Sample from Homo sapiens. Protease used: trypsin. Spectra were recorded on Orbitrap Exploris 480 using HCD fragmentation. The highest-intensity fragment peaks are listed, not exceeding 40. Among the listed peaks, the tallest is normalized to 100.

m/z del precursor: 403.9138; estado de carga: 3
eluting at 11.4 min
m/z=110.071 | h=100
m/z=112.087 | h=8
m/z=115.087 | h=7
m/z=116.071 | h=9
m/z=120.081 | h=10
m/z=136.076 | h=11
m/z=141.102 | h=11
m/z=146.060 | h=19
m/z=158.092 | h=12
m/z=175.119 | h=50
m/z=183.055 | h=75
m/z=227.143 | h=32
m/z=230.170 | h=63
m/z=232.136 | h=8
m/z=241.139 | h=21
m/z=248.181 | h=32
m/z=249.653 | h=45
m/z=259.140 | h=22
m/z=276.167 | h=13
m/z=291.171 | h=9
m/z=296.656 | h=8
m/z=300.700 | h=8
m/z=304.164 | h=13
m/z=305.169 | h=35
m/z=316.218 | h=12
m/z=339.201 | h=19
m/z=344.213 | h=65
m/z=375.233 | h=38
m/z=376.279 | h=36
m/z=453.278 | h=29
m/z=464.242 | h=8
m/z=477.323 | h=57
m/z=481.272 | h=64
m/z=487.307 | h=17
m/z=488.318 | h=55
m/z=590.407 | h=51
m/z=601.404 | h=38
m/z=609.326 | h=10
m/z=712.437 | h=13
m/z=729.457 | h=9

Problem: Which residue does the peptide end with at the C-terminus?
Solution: Arginine, i.e. R.

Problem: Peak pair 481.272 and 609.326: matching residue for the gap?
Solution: The observed gap, 128.054, agrees with the residue mass of glutamine (Q), 128.059.

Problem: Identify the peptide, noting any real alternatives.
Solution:
  (tmt)-NHQLIVTR 0.99

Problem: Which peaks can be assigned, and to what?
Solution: 175.12 is y1+, 276.17 is y2+, 375.23 is y3+, 488.32 is y4+, 601.40 is y5+, 729.46 is y6+, 344.21 is b1+, 481.27 is b2+, 241.14 is b2++, 609.33 is b3+, 305.17 is b3++, 158.09 is y1-NH3+, 259.14 is y2-NH3+, 712.44 is y6-NH3+, 464.24 is b2-NH3+, 232.14 is b2-H2O++, 296.66 is b3-NH3++, 316.22 is a1+, 453.28 is a2+, 110.07 is imm H, 112.09 is imm R-NH3, 230.17 is intact tag

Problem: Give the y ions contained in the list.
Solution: y1, y2, y3, y4, y5 and y6.

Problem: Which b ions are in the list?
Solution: b1, b2 and b3.

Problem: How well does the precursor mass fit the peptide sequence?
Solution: The error is +0.3 ppm relative to the theoretical m/z of 403.9137.

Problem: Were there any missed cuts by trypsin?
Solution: There are none.